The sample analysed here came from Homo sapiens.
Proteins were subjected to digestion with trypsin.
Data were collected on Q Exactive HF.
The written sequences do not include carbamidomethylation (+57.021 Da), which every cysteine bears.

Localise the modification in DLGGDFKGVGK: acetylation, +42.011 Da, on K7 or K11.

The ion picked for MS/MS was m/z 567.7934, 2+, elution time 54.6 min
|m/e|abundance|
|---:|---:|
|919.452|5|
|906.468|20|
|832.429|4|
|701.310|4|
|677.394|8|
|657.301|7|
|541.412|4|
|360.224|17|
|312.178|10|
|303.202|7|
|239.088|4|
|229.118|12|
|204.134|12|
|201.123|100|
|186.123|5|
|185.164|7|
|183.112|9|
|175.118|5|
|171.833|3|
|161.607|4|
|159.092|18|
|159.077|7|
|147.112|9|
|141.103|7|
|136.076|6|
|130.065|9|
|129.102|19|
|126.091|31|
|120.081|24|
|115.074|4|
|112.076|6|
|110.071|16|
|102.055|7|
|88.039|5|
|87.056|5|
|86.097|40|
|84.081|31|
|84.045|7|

The modification is located at K7, i.e. DLGGDFK[Acetyl]GVGK. K7, not K11, is consistent with y1 at 147.112, y2 at 204.134 and y4 at 360.224.

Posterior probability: 0.99
What each peak is: 84.081: K-17 immonium | 86.097: L/I immonium | 88.039: a1 | 120.081: F immonium | 126.091: K(ac)-17 immonium | 129.102: y1-18 | 147.112: y1 | 186.123: y2-18 | 201.123: a2 | 204.134: y2 | 229.118: b2 | 303.202: y3 | 360.224: y4 | 677.394: y6 | 906.468: y9